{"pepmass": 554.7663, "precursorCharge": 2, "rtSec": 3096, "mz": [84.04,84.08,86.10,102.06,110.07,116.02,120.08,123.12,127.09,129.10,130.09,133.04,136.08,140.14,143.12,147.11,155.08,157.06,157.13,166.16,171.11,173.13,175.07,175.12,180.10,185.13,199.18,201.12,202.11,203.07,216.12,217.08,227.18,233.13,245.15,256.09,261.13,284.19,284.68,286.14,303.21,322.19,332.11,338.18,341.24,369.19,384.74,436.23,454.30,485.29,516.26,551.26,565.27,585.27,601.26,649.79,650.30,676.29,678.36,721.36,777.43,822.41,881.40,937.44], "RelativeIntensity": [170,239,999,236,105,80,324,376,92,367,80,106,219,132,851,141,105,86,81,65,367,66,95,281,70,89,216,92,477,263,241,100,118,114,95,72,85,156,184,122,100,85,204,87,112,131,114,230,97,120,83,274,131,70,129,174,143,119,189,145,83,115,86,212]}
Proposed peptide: SDEVLNEFR
Posterior probability: 85%
Mods: none; Backbone bonds with an ion: 6 of 8
Peak annotations: imm. E-H2O = 84.04; imm. L/I = 86.10; imm. E = 102.06; imm. F = 120.08; a2 = 175.07; y1 = 175.12; b2 = 203.07; y2 = 322.19; b3 = 332.11; y4 = 565.27; y5 = 678.36; y6 = 777.43

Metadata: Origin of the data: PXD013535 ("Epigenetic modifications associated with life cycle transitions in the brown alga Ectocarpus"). This one is from Ectocarpus siliculosus. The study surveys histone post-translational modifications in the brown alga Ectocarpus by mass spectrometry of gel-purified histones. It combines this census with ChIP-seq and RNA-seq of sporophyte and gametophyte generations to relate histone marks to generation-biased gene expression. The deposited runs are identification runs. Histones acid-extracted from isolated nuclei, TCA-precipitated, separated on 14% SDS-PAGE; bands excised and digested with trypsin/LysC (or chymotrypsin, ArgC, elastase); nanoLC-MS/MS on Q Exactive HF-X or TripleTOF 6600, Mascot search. Recorded for this sample: strain: Ec32; material: histones from isolated nuclei; extract: acid-extracted histones, SDS-PAGE gel band, protease digest. The digesting enzyme was trypsin. How were the spectra acquired? On Q Exactive HF-X, using HCD.